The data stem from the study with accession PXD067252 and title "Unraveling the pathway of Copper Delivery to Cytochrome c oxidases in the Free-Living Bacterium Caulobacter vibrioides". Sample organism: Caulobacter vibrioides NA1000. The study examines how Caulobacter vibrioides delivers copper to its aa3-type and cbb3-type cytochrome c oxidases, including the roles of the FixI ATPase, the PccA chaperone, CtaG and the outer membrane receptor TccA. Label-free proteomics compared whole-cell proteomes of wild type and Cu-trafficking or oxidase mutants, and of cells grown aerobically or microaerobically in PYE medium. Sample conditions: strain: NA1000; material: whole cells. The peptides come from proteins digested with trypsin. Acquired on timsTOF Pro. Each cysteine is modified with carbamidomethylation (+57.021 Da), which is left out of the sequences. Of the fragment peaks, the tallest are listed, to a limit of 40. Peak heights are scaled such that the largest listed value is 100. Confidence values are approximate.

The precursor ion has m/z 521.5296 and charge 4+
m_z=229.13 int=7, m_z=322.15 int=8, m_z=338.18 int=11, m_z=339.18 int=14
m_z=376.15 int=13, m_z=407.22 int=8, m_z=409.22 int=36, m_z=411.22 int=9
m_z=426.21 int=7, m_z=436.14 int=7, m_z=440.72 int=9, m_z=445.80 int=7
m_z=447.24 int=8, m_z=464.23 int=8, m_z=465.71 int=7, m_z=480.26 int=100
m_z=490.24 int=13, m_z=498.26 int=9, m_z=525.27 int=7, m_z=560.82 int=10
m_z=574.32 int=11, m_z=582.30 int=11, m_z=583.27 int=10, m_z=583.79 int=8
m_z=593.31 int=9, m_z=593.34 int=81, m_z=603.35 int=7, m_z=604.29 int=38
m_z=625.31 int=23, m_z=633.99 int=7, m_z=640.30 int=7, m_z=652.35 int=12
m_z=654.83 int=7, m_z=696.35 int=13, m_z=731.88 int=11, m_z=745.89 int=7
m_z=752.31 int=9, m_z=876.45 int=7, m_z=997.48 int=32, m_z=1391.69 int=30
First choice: LAPDHKFPAGLEDVLAAYR
Probability correct: 0.90
Modifications: none
Precursor error: -0.3 ppm
Intensity explained: 52%
Bonds covered: 7 of 18
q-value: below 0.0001
Taxon: Caulobacter vibrioides
Observed mass: 2082.089 Da
Residues the ladder does not order: L1-G10, E12-D13, Y18-R19
Peak identities: 338.18: y2 | 409.22: y3 | 480.26: y4 | 525.27: y9++ | 574.32: b11++ | 583.27: int PAGLED | 593.34: y5 | 625.31: int PDHKF | 696.35: b13++ | 745.89: b14++ | 1391.69: b13